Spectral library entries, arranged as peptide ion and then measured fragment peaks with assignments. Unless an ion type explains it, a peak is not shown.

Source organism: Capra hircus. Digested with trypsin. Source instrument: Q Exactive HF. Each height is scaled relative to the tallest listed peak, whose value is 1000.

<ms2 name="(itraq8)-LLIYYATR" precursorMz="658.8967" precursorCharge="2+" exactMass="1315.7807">
<peak_mz>112.086 136.076 158.093 175.119 227.176 259.141 305.210 418.292 510.266 531.377 644.461 673.334 786.415 807.513 899.501</peak_mz>
<intensity>229 924 406 927 638 459 359 1000 271 491 373 389 601 274 940</intensity>
<assignment>"imm. R-NH3" "imm. Y" "y1-NH3" "y1" "internal LI" "y2-NH3" "intact tag" "b1" "y4" "b2" "b3" "y5" "y6" "b4" "y7"</assignment>
</ms2>
Confidence: 0.98

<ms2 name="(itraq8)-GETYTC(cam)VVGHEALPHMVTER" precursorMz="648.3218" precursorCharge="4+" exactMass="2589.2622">
<peak_mz>102.055 110.071 133.043 136.075 175.119 305.210 362.232 491.274 504.280 574.311 592.322 635.318 769.358 772.364 869.427 982.503 1053.568 1115.535</peak_mz>
<intensity>102 1000 344 792 303 236 119 231 108 191 372 220 114 114 543 125 158 97</intensity>
<assignment>"imm. E" "imm. H" "imm. C(cam)" "imm. Y" "y1" "intact tag" "b1" "b2" "y4" "b3-H2O" "b3" "y5" "b11²⁺" "y6" "y7" "y8" "y9" "b7"</assignment>
</ms2>
Confidence: 0.99

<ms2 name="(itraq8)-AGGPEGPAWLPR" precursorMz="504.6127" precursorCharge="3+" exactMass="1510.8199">
<peak_mz>112.087 127.087 141.104 155.082 158.093 159.091 169.097 175.119 199.108 226.119 227.102 255.146 258.124 266.115 272.172 284.124 348.252 355.178 368.230 370.219 376.246 385.256 433.268 462.293 468.262 490.289 571.335 642.373 688.391 716.382 739.425 773.404 796.447 907.477 925.488</peak_mz>
<intensity>28 133 128 136 38 282 75 204 77 57 176 297 58 47 298 73 47 109 39 35 281 155 271 83 31 1000 375 288 63 74 241 126 241 85 65</intensity>
<assignment>"imm. R-NH3" "internal GP-CO" "internal PA-CO" "internal GP" "y1-NH3" "imm. W" "internal PA" "y1" "internal PE-CO" "internal GPA" "internal PE" "y2-NH3" "internal AW" "internal GPE-H2O" "y2" "internal GPE" "a1" "internal PAW" "y3-NH3" "y6²⁺" "b1" "y3" "b2" "a3" "internal PAWL" "b3" "y4" "y5" "a5" "b5" "y6" "b6" "y7" "y8-H2O" "y8"</assignment>
</ms2>
Confidence: 0.99

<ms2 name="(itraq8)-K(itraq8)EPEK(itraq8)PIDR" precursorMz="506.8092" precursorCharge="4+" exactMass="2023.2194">
<peak_mz>102.055 112.087 158.092 175.119 273.119 290.147 305.209 369.257 433.778 466.793 483.254 500.284 508.984 546.823 579.842 635.359 644.361 659.401 984.558 1158.675</peak_mz>
<intensity>63 99 84 1000 63 71 188 424 412 184 90 402 128 121 416 90 59 63 74 137</intensity>
<assignment>"imm. E" "imm. R-NH3" "y1-NH3" "y1" "y2-NH3" "y2" "intact tag" "b1²⁺" "b2²⁺" "y5²⁺" "y4-NH3" "y4" "b5³⁺" "b4²⁺" "y7²⁺" "y8-H2O²⁺" "y8²⁺" "internal PEK(itraq8)" "internal PEK(itraq8)PID" "y7"</assignment>
</ms2>
Confidence: 0.99

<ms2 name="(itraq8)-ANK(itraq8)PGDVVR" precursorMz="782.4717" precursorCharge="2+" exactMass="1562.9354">
<peak_mz>175.119 257.161 270.108 274.189 305.209 369.178 373.257 376.246 490.291 596.348 625.333 642.357 645.878 702.409 773.964 894.585 922.583 1074.649 1171.663 1188.694 1191.688</peak_mz>
<intensity>839 87 129 132 210 161 1000 459 245 366 102 798 131 95 137 87 203 139 88 323 217</intensity>
<assignment>"y1" "y2-NH3" "internal PGD" "y2" "intact tag" "internal PGDV" "y3" "b1" "b2" "b6²⁺" "y6-NH3" "y6" "b7²⁺" "internal K(itraq8)PGD" "precursor-NH3²⁺" "a3" "b3" "y7" "y8-NH3" "y8" "b6"</assignment>
</ms2>
Confidence: 0.99